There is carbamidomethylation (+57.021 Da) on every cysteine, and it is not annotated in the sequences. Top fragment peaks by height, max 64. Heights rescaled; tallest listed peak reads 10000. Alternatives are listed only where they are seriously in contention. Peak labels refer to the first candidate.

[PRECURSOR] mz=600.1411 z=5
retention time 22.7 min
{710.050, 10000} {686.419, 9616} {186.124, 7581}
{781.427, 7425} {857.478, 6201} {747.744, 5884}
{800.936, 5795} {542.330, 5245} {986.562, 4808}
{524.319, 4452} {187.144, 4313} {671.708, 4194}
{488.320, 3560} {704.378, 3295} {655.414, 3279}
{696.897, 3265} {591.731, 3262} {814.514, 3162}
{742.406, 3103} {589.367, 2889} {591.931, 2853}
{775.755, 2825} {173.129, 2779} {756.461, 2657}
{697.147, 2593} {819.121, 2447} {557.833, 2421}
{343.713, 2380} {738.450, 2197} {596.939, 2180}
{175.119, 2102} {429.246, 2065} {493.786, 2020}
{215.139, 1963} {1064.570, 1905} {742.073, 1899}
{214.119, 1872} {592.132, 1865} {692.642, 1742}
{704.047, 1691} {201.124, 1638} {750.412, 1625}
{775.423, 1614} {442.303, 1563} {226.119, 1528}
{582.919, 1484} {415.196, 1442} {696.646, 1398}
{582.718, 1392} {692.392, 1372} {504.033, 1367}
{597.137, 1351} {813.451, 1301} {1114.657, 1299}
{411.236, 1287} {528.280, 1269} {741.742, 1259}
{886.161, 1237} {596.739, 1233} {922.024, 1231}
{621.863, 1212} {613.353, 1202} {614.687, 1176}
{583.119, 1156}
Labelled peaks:
| m/z | ion |
|---|---|
| 173.129 | internal-SI-CO |
| 175.119 | y1 |
| 186.124 | a2 |
| 187.144 | internal-IT-CO |
| 201.124 | internal-SI |
| 214.119 | b2 |
| 215.139 | internal-IT |
| 343.713 | y6++ |
| 411.236 | b4-H2O |
| 415.196 | internal-DGNK |
| 429.246 | b4 |
| 442.303 | internal-KSII |
| 488.320 | y4 |
| 493.786 | y9++ |
| 524.319 | b5-H2O |
| 542.330 | b5 |
| 557.833 | y10++ |
| 589.367 | y5 |
| 596.739 | precursor-NH3^5 |
| 596.939 | precursor-NH3^5 iso1 |
| 597.137 | precursor-NH3^5 iso2 |
| 613.353 | y11-NH3++ |
| 614.687 | y16+++ |
| 621.863 | y11++ |
| 655.414 | b6 |
| 671.708 | y18+++ |
| 686.419 | y6 |
| 710.050 | y19+++ |
| 738.450 | b7-H2O |
| 747.744 | y20+++ |
| 750.412 | y13++ |
| 756.461 | b7 |
| 781.427 | y21+++ |
| 800.936 | y14++ |
| 814.514 | y7 |
| 819.121 | y22+++ |
| 857.478 | y15++ |
| 986.562 | y9 |
| 1064.570 | y19++ |
| 1114.657 | y10 |
Top candidate: NVKSIITLDGNKLTQEQKGDKPTTIVR
Est. probability: 99%
Mods: none; Calculated mass: 2995.6666 Da; Precursor mass error: +0.8 ppm; Explained intensity: 74%; Backbone bonds with an ion: 19 of 26; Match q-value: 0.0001; Source protein: Fatty acid-binding protein, muscle (fabp, Q8INK3); Position in protein: 79-105; Organism: Drosophila melanogaster; Neutral mass: 2995.669 Da; Stretches of unproven order: N1-V2, K3-S4, G10-N11, Q15-E16, G19-D20, T24-V26

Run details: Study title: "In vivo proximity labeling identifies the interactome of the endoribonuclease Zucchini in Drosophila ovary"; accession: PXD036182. This one is from Drosophila melanogaster. Sample conditions: material: ovary; genotype: transgenic Zucchini-TurboID; treatment: bait: Zucchini-TurboID; extract: streptavidin-enriched biotinylated peptides. Protease: trypsin. MS instrument: Orbitrap Eclipse | fragmentation: HCD.